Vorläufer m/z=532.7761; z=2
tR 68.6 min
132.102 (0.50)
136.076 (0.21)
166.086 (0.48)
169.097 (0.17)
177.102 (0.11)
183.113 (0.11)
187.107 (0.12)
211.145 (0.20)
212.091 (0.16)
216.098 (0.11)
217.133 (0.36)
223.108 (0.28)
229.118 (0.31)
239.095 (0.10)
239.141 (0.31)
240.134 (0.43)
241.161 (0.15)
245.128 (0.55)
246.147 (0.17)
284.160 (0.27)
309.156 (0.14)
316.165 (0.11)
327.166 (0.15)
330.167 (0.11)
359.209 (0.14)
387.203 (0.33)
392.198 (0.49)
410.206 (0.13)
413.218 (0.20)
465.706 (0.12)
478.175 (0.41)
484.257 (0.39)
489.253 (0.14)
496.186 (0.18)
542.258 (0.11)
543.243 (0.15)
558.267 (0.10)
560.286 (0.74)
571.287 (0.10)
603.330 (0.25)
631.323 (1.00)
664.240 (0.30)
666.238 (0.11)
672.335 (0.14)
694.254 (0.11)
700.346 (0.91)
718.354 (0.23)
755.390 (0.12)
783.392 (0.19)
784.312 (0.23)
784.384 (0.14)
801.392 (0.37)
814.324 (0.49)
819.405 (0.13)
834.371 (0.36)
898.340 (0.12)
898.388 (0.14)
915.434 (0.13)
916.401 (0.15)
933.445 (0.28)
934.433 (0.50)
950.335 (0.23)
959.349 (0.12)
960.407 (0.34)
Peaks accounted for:
y1 132.102
a2 217.133
y2-NH3 229.118
int PAA 240.134
b2 245.128
y2 246.147
int FPA 316.165
int PAAS 327.166
y3-NH3 330.167
int FPAA 387.203
b3 392.198
int PFPA 413.218
int PFPAA 484.257
b4 489.253
int PAASTN 542.258
b5 560.286
int PFPAAS 571.287
a6 603.330
b6 631.323
b7-H2O 700.346
b7 718.354
b8-H2O 801.392
b8 819.405
b9-H2O 915.434
b9 933.445
Match: FPFPAASTNL [likely, 75%]; else PFFPAASTNL [long shot, 25%]

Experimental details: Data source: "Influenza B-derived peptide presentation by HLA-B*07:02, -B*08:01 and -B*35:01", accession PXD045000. Species sampled: Homo sapiens. The study identifies influenza B virus peptides presented by HLA-B*07:02, -B*08:01 and -B*35:01, using C1R B-lymphoblastoid cells transfected with each allele, infected with influenza B or left uninfected, and profiling HLA class I immunopeptidomes. This deposit holds the uninfected C1R.B*07:02 and C1R.B*35:01 samples, each split into 9 peptide fraction pools. Experimental condition: strain: C1R.B*35:01; material: B-lymphoblastoid cells; genotype: transfected with HLA-B*35:01; treatment: uninfected; extract: HLA class I peptides immunopurified with W6/32 antibody; fraction: pool 7. Protease digestion: not performed. MS used: Q Exactive.